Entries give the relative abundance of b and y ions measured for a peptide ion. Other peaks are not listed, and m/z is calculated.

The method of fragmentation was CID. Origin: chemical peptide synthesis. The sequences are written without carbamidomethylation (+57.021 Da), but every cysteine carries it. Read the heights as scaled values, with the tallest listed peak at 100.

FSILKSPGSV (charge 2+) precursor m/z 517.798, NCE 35
205.118 2 y2
235.108 22 b2
348.192 14 b3
359.193 11 y4
400.747 51 y8++
415.742 2 b8++
444.263 3 y9++
446.225 17 y5
459.258 70 b9++
461.276 28 b4
574.320 89 y6
589.371 6 b5
676.403 12 b6
687.404 100 y7
773.456 1 b7
800.488 54 y8
830.477 4 b8
887.520 8 y9
917.509 10 b9

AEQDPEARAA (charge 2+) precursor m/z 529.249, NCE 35
161.092 3 y2
201.087 16 b2
307.666 4 y6++
317.193 21 y3
329.146 16 b3
365.180 1 y7++
388.230 12 y4
429.209 84 y8++
444.173 50 b4
449.207 26 b8++
484.725 80 b9++
493.731 15 y9++
517.273 4 y5
614.326 100 y6
670.268 4 b6
729.353 40 y7
741.305 8 b7
857.411 26 y8
897.406 10 b8

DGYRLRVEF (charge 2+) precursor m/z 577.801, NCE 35
381.206 2 b6++
430.741 1 b7++
492.220 1 b4
495.262 9 b8++
520.288 100 y8++
550.298 8 y4
663.382 2 y5

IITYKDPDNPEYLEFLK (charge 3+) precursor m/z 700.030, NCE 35
227.175 9 b2
519.779 21 y8++
530.769 4 b9++
536.308 4 y4
576.800 4 y9++
643.817 4 b11++
649.392 6 y5
682.840 2 y11++
725.348 2 b12++
804.401 6 y13++
812.455 13 y6
885.933 15 y14++
936.457 100 y15++
941.498 4 y7
946.488 2 b8
976.488 2 b16++
992.999 6 y16++
1038.551 11 y8
1060.531 9 b9

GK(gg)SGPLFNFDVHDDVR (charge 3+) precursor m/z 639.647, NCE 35
252.624 2 y4++
271.140 2 b5++
274.187 32 y2
300.167 9 b2
321.154 1 y5++
370.688 4 y6++
387.199 6 b3
389.214 2 y3
428.201 2 y7++
444.220 2 b4
501.736 2 y8++
504.241 3 y4
541.273 1 b5
558.757 4 y9++
589.285 2 b10++
632.291 2 y10++
654.357 3 b6
707.349 3 b12++
737.360 14 y12++
740.369 3 y6
764.863 4 b13++
765.870 24 y13++
801.425 6 b7
809.386 100 y14++
822.376 40 b14++
855.396 4 y7
915.468 1 b8
1002.464 3 y8
1116.507 3 y9
1177.564 2 b10
1263.575 1 y10
1276.632 1 b11

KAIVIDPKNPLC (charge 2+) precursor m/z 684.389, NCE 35
292.133 2 y2
313.223 4 b3
389.185 14 y3
412.292 12 b4
503.228 6 y4
525.376 25 b5
538.827 5 b10++
595.369 41 b11++
620.342 2 y11++
631.323 3 y5
640.403 77 b6
728.376 100 y6
843.403 16 y7
865.551 7 b8
956.487 15 y8
979.594 10 b9
1055.555 9 y9
1076.646 1 b10
1168.639 5 y10
1189.730 12 b11
1239.677 4 y11

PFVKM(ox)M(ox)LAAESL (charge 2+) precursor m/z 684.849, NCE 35
219.134 7 y2
245.128 11 b2
344.197 9 b3
348.177 6 y3
383.685 2 b6++
419.214 6 y4
440.227 5 b7++
472.292 8 b4
475.746 7 b8++
490.251 7 y5
511.264 14 b9++
513.254 1 y9++
562.788 6 y10++
575.785 89 b10++
603.335 5 y6
619.327 100 b5
636.322 9 y11++
750.370 1 y7
766.363 6 b6
879.447 20 b7
897.406 5 y8
950.484 36 b8
1021.521 29 b9
1025.501 14 y9
1124.569 13 y10
1150.563 8 b10

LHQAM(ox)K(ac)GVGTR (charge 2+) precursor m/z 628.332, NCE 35
251.150 67 b2
276.167 2 y2
330.195 1 y6++
333.188 20 y3
379.209 28 b3
432.257 6 y4
439.232 2 y8++
450.246 6 b4
462.242 6 b8++
489.278 24 y5
490.753 5 b9++
503.261 8 y9++
541.277 4 b10++
571.790 78 y10++
597.281 39 b5
659.383 13 y6
767.387 10 b6
806.419 17 y7
824.408 5 b7
877.456 52 y8
923.477 19 b8
980.498 3 b9
1005.515 100 y9
1081.546 8 b10

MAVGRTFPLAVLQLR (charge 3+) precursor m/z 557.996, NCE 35
175.119 5 y1
203.085 7 b2
265.176 3 y4++
288.203 10 y2
302.153 3 b3
314.711 7 y5++
350.229 4 y6++
359.175 1 b4
382.200 6 b7++
416.262 43 y3
430.726 14 b8++
455.298 36 y8++
487.268 40 b9++
515.276 4 b5
522.787 49 b10++
528.832 3 y9++
529.346 71 y4
572.321 31 b11++
579.356 1 y10++
616.324 2 b6
628.414 62 y5
657.406 1 y11++
685.917 28 y12++
692.892 10 b13++
699.451 49 y6
735.451 100 y13++
749.434 8 b14++
763.392 27 b7
770.970 38 y14++
812.535 6 y7
909.588 9 y8
973.529 5 b9
1044.566 10 b10
1143.634 4 b11

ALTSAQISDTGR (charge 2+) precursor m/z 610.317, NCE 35
175.119 6 y1
185.128 4 b2
232.140 4 y2
286.176 9 b3
333.188 17 y3
373.208 6 b4
388.698 6 y7++
424.217 7 y8++
444.245 19 b5
448.215 35 y4
467.733 13 y9++
518.257 100 y10++
535.247 98 y5
572.304 57 b6
574.799 22 y11++
648.331 54 y6
685.388 52 b7
772.420 28 b8
776.390 69 y7
847.427 41 y8
887.447 9 b9
934.459 31 y9
988.495 7 b10
1035.506 24 y10
1045.516 6 b11

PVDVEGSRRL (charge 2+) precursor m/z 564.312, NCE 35
197.128 4 b2
288.203 4 y2
294.682 7 y5++
312.155 14 b3
359.204 1 y6++
408.738 100 y7++
411.224 5 b4
466.251 13 y8++
498.765 29 b9++
515.786 4 y9++
540.266 13 b5
588.358 13 y5
816.469 2 y7
840.421 4 b8
931.496 1 y8